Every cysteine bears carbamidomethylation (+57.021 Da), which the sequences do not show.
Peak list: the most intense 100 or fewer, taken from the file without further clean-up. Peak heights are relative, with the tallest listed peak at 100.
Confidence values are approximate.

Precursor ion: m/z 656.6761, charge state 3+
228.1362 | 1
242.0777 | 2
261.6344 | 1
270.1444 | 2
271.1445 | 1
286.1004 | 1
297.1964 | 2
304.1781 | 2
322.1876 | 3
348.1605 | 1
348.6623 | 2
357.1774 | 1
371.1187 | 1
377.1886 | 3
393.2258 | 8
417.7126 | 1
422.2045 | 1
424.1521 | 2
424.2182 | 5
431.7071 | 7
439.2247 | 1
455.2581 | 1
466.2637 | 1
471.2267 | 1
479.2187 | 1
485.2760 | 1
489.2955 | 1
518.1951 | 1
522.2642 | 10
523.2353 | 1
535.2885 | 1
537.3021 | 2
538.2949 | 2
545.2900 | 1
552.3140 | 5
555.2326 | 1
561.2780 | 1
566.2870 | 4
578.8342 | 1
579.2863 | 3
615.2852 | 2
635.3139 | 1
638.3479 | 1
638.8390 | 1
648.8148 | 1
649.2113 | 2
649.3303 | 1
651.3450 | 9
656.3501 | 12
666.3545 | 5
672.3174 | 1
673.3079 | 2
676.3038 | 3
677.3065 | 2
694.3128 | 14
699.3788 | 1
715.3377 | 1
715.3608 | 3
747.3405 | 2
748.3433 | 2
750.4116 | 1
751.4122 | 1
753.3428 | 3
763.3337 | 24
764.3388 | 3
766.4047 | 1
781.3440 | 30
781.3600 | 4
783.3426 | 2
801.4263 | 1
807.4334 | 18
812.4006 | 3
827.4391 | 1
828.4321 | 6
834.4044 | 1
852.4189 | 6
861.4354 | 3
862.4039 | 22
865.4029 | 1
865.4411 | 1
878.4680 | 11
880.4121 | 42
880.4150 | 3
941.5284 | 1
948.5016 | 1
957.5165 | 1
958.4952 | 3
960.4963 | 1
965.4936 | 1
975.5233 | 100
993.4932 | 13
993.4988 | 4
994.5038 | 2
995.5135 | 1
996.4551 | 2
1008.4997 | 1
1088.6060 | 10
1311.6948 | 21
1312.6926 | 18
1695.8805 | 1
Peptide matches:
- HALAEGDSVIPAGVNLNYK (99%)
Modified residues: none; Chemical formula: C87H138N24O28; Precursor mass error: -2.4 ppm; Intensity explained: 61%; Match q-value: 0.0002; Source protein: Uncharacterized protein (Amuc_0435, B2UNG1); Residues: 65-83; Organism: Akkermansia muciniphila; Observed mass: 1967.006 Da
Assigned peaks:
261.6344	b5++
304.1781	b3-H2O
322.1876	b3
393.2258	b4
424.2182	y3
431.7071	b9-H2O++
522.2642	b5
537.3021	y4
552.3140	internal PAGVNL
561.2780	b6-H2O
579.2863	b6
651.3450	y5
676.3038	b7-H2O
677.3065	b7-H2O isotope
694.3128	b7
715.3608	y14-NH3++
750.4116	y6
763.3337	b8-H2O
764.3388	b8-H2O isotope
781.3440	b8
807.4334	y7
852.4189	a9
861.4354	y8-NH3
862.4039	b9-H2O
878.4680	y8
880.4150	b9
958.4952	y9-NH3
975.5233	y9
993.4988	b10
994.5038	b10 isotope
995.5135	b10 2nd isotope
1088.6060	y10

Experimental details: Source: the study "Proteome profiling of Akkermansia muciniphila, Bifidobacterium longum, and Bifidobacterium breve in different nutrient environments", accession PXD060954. Organism: Akkermansia muciniphila ATCC BAA-835. The sample: strain: ATCC BAA-835; treatment: monoculture; medium: BHI base medium; material: cell pellet; time: 24 h. The peptides come from proteins digested with trypsin. Recorded on timsTOF Pro.